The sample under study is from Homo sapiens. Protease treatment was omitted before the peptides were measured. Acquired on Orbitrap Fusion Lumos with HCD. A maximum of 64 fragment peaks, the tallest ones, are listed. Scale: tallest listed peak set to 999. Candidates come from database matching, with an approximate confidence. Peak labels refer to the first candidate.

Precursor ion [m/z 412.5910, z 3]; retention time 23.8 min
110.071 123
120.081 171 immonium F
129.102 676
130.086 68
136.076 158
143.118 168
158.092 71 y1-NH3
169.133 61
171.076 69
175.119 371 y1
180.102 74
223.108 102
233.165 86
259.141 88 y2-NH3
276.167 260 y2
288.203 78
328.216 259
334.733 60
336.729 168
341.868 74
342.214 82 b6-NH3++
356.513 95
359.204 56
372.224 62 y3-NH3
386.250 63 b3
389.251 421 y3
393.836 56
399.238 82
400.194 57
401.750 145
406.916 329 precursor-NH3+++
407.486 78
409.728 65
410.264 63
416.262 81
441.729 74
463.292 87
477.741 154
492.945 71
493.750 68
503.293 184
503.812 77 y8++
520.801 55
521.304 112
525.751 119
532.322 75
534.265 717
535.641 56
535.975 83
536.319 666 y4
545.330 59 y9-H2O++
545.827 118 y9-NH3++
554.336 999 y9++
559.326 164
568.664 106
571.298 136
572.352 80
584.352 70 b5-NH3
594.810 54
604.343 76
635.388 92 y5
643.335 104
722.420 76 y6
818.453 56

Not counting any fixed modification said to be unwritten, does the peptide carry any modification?
No, none to report.

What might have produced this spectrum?
KTRKSVFITR (very strong)

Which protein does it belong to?
Germinal-center associated nuclear protein (MCM3AP, O60318), residues 947 to 956.

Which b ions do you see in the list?
b3.